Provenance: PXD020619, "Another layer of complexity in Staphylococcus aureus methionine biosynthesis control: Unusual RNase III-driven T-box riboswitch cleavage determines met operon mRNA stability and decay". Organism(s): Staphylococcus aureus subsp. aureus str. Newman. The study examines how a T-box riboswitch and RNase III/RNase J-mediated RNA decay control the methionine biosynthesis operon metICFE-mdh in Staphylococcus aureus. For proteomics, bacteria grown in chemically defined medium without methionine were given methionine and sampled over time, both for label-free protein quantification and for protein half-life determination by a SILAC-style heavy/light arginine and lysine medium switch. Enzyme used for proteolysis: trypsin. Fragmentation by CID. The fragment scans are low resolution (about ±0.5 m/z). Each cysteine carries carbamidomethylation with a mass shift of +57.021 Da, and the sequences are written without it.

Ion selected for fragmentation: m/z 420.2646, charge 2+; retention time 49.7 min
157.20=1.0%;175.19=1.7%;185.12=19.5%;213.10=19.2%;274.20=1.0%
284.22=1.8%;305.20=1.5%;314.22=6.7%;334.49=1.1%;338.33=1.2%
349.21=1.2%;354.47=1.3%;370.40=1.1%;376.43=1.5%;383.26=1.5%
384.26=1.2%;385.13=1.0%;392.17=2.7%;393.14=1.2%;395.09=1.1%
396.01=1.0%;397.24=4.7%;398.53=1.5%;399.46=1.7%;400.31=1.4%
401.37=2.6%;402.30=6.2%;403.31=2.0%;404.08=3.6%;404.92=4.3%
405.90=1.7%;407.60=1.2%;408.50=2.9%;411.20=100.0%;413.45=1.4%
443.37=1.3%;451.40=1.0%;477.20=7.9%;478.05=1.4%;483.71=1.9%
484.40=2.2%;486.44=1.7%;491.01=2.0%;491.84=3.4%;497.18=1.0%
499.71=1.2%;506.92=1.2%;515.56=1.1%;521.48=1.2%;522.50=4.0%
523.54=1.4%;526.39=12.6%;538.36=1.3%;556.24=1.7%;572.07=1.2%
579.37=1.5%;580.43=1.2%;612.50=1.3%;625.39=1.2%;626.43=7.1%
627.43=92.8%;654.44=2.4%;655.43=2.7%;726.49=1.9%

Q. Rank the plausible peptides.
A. LVTEIVR[+10.0083]
Probability: 99%
Close rivals: none

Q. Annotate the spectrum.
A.
* 185.12 = y1
* 213.10 = b2
* 314.22 = b3
* 397.24 = y3
* 411.20 = prec-H2O^2
* 526.39 = y4
* 627.43 = y5
* 655.43 = b6

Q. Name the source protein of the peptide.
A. Glutamyl-aminopeptidase (NWMN_2354, A0A0H3KEZ7), residues 340 to 346.

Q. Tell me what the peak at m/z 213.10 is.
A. The peak at m/z 213.10 is assigned to b2, which represents the first 2 residues (LV), charge 1+.

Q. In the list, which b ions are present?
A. b2, b3 and b6.